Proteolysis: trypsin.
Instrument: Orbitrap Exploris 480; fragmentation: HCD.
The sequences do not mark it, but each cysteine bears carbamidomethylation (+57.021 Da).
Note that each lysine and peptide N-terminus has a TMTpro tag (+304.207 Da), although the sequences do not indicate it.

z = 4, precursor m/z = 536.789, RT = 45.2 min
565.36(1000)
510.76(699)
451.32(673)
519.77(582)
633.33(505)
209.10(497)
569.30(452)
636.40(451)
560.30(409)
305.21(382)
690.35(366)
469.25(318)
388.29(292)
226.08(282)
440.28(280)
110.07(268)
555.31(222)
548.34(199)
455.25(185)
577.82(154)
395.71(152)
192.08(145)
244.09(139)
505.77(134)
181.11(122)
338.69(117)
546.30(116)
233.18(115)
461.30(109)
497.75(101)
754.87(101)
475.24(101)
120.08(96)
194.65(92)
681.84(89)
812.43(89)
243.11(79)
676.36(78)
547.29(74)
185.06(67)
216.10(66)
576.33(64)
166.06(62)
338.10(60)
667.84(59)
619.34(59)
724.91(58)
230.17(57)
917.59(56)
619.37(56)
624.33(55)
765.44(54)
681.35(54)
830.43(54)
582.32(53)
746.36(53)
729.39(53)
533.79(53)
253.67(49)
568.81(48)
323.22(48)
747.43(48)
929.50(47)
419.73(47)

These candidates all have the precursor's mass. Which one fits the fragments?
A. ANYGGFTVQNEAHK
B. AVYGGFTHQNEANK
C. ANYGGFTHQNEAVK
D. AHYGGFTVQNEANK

Final answer: D, AHYGGFTVQNEANK. Matched b and y ion counts: 1 for A, 8 for B, 1 for C and 12 for D.

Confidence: high
What each peak is: 565.36 (y2), 510.76 (b7-H2O^2+), 451.32 (y1), 519.77 (b7^2+), 633.33 (b9^2+), 569.30 (b8^2+), 636.40 (y3), 560.30 (b8-H2O^2+), 305.21 (tag ion), 690.35 (b10^2+), 469.25 (b6^2+), 226.08 (int(NE-H2O)), 110.07 (immonium H), 548.34 (y2-NH3), 395.71 (b5^2+), 244.09 (int(NE)), 338.69 (b3^2+), 754.87 (b11^2+), 120.08 (immonium F), 681.84 (b10-NH3^2+), 243.11 (int(QN)), 216.10 (int(NE-CO)), 619.37 (y3-NH3), 624.33 (b9-H2O^2+), 765.44 (y4), 681.35 (b10-H2O^2+), 746.36 (b11-NH3^2+), 747.43 (y4-H2O)